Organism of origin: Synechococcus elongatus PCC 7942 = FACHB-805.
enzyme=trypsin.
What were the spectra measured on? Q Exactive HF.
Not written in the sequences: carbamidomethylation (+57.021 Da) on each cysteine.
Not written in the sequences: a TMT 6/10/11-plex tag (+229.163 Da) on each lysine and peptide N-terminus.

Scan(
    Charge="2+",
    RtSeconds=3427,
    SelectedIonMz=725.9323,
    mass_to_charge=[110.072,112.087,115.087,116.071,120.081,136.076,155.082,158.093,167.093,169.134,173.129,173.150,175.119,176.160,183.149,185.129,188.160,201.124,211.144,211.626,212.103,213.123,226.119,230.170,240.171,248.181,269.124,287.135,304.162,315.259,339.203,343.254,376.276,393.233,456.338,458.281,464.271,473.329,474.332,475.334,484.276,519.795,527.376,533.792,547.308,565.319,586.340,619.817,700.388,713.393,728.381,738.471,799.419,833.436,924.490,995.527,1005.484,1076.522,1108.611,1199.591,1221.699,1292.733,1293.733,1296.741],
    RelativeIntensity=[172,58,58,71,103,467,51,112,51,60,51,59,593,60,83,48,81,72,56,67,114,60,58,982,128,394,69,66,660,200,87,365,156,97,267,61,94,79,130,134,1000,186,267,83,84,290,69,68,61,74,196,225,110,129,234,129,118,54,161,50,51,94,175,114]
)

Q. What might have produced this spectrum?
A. LLAPNPLQAER
Conf.: confident
Close rivals: none

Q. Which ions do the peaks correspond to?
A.
- 112.087: Imm-R-NH3
- 158.093: y1-NH3
- 175.119: y1
- 230.170: cleaved tag
- 287.135: y2-NH3
- 304.162: y2
- 315.259: a1
- 339.203: int(PLQ)
- 343.254: b1
- 456.338: b2
- 527.376: b3
- 713.393: y6
- 738.471: b5
- 924.490: y8
- 995.527: y9
- 1108.611: y10

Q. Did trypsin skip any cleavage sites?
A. No, none.